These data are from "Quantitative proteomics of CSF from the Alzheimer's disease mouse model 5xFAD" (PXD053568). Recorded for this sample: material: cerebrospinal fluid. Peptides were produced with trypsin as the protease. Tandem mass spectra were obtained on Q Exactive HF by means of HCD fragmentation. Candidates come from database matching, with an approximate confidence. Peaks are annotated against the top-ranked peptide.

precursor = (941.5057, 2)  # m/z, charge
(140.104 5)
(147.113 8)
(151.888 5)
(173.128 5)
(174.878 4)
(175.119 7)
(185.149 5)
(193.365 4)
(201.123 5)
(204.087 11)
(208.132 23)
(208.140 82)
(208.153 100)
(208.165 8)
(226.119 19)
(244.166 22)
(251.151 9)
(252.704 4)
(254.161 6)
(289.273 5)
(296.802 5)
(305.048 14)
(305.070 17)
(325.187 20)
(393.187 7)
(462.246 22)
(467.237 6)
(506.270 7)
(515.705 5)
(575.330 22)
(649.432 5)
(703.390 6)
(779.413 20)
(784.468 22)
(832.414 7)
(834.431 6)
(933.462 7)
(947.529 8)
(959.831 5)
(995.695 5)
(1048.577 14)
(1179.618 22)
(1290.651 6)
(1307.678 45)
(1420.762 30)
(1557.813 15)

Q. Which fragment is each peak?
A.
175.119 → y1
784.468 → y7
947.529 → y8
1048.577 → y9
1179.618 → y10
1307.678 → y11
1420.762 → y12
1557.813 → y13
779.413 → y13++
226.119 → b2
325.187 → b3
462.246 → b4
575.330 → b5
703.390 → b6
834.431 → b7
251.151 → HI internal

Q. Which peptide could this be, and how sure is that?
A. PQVHIQMTYPLQGLTR
Probability correct: 0.99

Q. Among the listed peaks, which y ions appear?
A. y1, y7, y8, y9, y10, y11, y12 and y13.

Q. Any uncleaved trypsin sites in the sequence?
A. No, none.

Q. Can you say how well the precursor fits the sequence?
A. The theoretical m/z is 941.5038, which gives an error of +2.0 ppm.